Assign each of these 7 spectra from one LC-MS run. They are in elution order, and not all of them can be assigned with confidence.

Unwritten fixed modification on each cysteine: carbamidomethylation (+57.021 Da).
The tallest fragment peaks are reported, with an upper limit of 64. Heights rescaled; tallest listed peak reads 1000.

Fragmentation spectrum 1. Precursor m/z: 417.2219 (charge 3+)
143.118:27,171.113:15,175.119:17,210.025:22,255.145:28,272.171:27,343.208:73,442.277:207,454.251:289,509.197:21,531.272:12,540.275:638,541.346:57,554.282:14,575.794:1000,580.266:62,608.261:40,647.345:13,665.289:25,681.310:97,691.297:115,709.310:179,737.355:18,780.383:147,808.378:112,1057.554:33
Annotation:
ion	m/z
y1	175.12
y2	272.17
y3	343.21
y4	442.28
y5	541.35
y11++	540.28
y12++	575.79
b2	171.11
b6	509.20
b7	608.26
b8	709.31
b9	808.38
y2-NH3	255.15
y11-H2O++	531.27
b8-H2O	691.30
a2	143.12
a7	580.27
a9	780.38
Peptide matches:
1. VAGDGSVTVVAPR + a sodium ion in place of a proton (+21.982 Da) (site open) (good, 90%)
Protein: Conserved secreted protein (CMN_00466, A0AAI8ZGD3)

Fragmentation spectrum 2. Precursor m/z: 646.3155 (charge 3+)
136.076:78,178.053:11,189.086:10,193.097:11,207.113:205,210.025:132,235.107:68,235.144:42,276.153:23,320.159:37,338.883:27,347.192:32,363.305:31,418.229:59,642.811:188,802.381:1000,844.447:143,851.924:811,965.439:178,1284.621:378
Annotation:
ion	m/z
y2	276.15
y3	347.19
y4	418.23
y8	844.45
y12	1284.62
y12++	642.81
y15++	802.38
y16++	851.92
b2	235.11
a2	207.11
int. TS	189.09
int. YVG	320.16
Imm-Y	136.08
Peptide matches:
1. AYVGYVTSTEGQQLAAEK with a sodium ion in place of a proton (+21.982 Da) (unlocalised) (tentative, 40%)
2. none of these (tentative, 60%)

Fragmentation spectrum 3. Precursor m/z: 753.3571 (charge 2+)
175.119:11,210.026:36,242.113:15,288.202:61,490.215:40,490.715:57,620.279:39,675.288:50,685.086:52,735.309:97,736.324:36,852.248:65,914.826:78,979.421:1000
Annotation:
ion	m/z
y1	175.12
y2	288.20
y5	620.28
y6	735.31
y8	979.42
y8++	490.22
int. SGP	242.11
Peptide matches:
1. ITSGPAPFDCGDLR (good, 90%)
PTMs: only the fixed ones | Backbone bonds with an ion: 5 of 13 | Protein: Multidrug resistance protein MdtA-like C-terminal permuted SH3 domain-containing protein (CMN_01995, A0AAI8ZJ64)

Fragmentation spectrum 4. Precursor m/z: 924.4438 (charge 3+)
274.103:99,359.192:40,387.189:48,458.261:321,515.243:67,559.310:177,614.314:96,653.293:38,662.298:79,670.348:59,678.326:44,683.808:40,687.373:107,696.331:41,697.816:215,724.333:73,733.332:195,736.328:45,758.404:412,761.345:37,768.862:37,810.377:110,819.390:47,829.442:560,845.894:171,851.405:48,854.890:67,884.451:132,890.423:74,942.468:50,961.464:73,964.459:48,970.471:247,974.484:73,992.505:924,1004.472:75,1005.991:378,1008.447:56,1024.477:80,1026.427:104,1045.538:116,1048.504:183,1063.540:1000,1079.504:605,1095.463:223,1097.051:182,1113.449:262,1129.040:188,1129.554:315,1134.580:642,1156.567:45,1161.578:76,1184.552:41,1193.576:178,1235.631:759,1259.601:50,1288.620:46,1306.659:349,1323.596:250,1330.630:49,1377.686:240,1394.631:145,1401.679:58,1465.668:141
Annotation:
ion	m/z
y4	458.26
y5	559.31
y6	687.37
y7	758.40
y8	829.44
y9	992.51
y10	1063.54
y11	1134.58
y12	1235.63
y13	1306.66
y14	1377.69
y20++	970.47
y21++	1005.99
y22++	1079.50
y23++	1129.04
b3	274.10
b4	387.19
b5	515.24
b6	614.31
b7	761.35
b10	1026.43
b11	1113.45
b13	1323.60
b14	1394.63
b15	1465.67
y6-NH3	670.35
y9-H2O	974.48
y10-H2O	1045.54
y20-H2O++	961.46
y23-CH4SO++	1097.05
y24-NH3++	1184.55
b14-CH4SO	1330.63
a4	359.19
Peptide matches:
1. SADIQVM(+15.99)AGDSPLAAATAAYAAQTPVDK with a sodium ion in place of a proton (+21.982 Da) (unlocalised) (good, 90%)
Protein: Conserved secreted protein (CMN_00466, A0AAI8ZGD3)

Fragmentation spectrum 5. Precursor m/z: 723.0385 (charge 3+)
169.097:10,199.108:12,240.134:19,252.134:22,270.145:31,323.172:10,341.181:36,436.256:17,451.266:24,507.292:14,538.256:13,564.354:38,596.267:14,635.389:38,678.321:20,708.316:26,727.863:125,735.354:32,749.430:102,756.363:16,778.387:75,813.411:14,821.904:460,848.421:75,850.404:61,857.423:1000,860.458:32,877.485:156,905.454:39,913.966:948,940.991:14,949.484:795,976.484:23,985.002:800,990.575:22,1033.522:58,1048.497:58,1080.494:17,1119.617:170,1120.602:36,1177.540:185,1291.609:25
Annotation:
ion	m/z
y3	451.27
y4	564.35
y5	635.39
y6	749.43
y7	877.49
y8	990.58
y9	1119.62
y12++	727.86
y13++	778.39
y14++	821.90
y15++	857.42
y16++	913.97
y17++	949.48
y18++	985.00
y19++	1033.52
b2	199.11
b3	270.15
b4	341.18
b11	1048.50
b12	1177.54
y7-NH3	860.46
y15-H2O++	848.42
y16-NH3++	905.45
y18-NH3++	976.48
b3-H2O	252.13
b4-H2O	323.17
b5-H2O	436.26
b6-H2O	507.29
int. PA	169.10
int. PAA	240.13
Peptide matches:
1. TPAALASTPTDEIQNAIIYR and a sodium ion in place of a proton (+21.982 Da), position not fixed by the fragments (good, 90%)
Protein: Extracellular nuclease (CMN_00751, A0AAI9EJP9)

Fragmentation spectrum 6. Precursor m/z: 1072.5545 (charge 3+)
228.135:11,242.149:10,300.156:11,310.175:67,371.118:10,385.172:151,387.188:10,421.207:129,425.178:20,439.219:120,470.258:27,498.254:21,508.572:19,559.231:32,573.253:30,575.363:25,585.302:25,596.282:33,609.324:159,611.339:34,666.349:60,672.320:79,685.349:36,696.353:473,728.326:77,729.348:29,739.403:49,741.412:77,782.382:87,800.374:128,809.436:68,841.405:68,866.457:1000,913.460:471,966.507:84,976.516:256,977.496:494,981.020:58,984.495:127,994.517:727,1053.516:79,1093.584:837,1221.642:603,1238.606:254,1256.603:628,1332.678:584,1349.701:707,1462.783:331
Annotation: nothing assigned
Peptide matches: no peptide assigned

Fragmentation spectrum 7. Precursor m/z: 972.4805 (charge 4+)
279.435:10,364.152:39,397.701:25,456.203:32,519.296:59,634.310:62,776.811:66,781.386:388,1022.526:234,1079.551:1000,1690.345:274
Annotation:
ion	m/z
y5	519.30
y6	634.31
y7	781.39
y9	1022.53
y10	1079.55
b3	364.15
Peptide matches:
1. FTDLPGVQQHFNIPASTVDEEFFSVGQLFDGSSIR isolated at M+2 (tentative, 55%)
2. none of these (tentative, 45%)

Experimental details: The sample is from Clavibacter nebraskensis NCPPB 2581. Secretomes of a highly aggressive and a weakly aggressive Clavibacter nebraskensis strain were compared after growth in host (corn) and non-host (tomato) xylem sap. The design crosses two strains with two xylem sap media, with biological replicates, analysed by bottom-up proteomics. Cells removed by centrifugation and filtration; filtrate concentrated (10 kDa), TCA-acetone precipitation, reduction, alkylation, dialysis, trypsin digestion, C18 desalting; nanoLC (C18, 120 min gradient) Q Exactive. Recorded for this sample: material: bacterial secretome; strain: DOAB232 (weakly aggressive); medium: tomato xylem sap (non-host). Cleaved with trypsin. Analysis was carried out on Q Exactive.